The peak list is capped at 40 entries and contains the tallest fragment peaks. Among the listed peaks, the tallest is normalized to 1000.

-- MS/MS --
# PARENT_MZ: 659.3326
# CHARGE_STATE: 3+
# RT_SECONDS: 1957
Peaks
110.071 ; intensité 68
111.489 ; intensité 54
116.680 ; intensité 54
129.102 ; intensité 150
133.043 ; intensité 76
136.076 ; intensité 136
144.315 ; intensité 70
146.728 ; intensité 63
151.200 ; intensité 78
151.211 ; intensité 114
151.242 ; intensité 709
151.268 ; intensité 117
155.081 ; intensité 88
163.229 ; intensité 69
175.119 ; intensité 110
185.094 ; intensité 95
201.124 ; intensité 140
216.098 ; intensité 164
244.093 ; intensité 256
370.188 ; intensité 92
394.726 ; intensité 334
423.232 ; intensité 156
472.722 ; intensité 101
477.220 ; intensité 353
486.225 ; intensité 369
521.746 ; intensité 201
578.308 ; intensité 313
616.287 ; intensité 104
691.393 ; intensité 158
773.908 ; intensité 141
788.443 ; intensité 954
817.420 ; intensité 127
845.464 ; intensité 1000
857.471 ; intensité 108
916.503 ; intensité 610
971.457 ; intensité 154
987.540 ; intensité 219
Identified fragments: 155.081 is internal GP, 175.119 is y1, 216.098 is a2, 244.093 is b2, 394.726 is y6++, 423.232 is y7++, 486.225 is b10-H2O++, 521.746 is b11-H2O++, 578.308 is y4, 691.393 is y5, 788.443 is y6, 845.464 is y7, 916.503 is y8, 971.457 is b10-H2O, 987.540 is y9
First choice: NEAKTGADTTAAGPLFQQR (probable, 90%)
Modifications: none
Calculated monoisotopic mass: 1974.9759 Da
Protein: Polyglutamine-binding protein 1 (PQBP1, O60828)
Location: 225-243
Order not fixed by the main ion series: N1-E2, A3-T10, F16-Q18

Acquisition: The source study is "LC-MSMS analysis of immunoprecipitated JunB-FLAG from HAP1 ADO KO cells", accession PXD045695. Species: Homo sapiens. The sample: strain: HAP1; material: cells; genotype: ADO knockout, transfected with JUNB-FLAG plasmid; health: chronic myelogenous leukemia derived cell line; treatment: non-targeting control siRNA; dose: 25 nM siRNA; medium: IMDM; extract: JUNB-FLAG immunoprecipitation (Flag-Trap), Arg-C digest. Instrument: Orbitrap Eclipse; fragmentation: HCD.